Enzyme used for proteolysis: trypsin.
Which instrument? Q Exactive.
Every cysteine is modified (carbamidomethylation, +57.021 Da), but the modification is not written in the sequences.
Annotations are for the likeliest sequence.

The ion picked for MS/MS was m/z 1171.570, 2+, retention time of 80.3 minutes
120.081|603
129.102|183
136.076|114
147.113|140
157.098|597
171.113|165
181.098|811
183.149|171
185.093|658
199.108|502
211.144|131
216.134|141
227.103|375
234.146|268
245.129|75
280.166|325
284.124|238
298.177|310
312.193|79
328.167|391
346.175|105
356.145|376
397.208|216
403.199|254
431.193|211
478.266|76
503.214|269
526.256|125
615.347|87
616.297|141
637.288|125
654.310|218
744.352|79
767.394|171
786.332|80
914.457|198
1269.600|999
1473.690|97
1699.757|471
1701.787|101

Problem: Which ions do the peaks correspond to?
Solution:
147.11: y1 +K
234.15: y2 +S
397.21: y3 +Y
526.26: y4 +E
654.31: y5 +Q
767.39: y6 +L
914.46: y7 +F
1269.60: y10 +PEE
1473.69: y12 +GF
1699.76: y14 +PE
185.09: b2 +SP
298.18: b3 +L
129.10: y1-H2O
216.13: y2-H2O
637.29: y5-NH3
280.17: b3-H2O
478.27: b5-H2O
157.10: a2
171.11: internal PT-CO
181.10: internal PT-H2O
183.15: internal PL-CO
199.11: internal PT
211.14: internal PL
227.10: internal PE
245.13: internal FP
284.12: internal PEG
312.19: internal LPT
328.17: internal PTF-H2O
346.18: internal PTF
356.15: internal PEE
431.19: internal FPEG
503.21: internal FPEE
616.30: internal PEEFL
744.35: internal PEEFLQ
120.08: imm F
136.08: imm Y

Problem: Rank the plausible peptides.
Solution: SPLPTFPEGFPEEFLQEYSK
Match probability: 99%
Could also be: nothing close

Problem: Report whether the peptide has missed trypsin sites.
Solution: No.

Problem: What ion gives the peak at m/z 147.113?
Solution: The signal at m/z 147.113 corresponds to y1, namely the last residue (K), charge 1+.

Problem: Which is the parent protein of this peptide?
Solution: Phosphopentomutase (deoB, A0AAE6M909, Treponema phagedenis), residues 95 to 114.

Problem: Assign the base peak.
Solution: The annotation at m/z 1269.600 is y10, which stands for the last 10 residues (PEEFLQEYSK), charge 1+.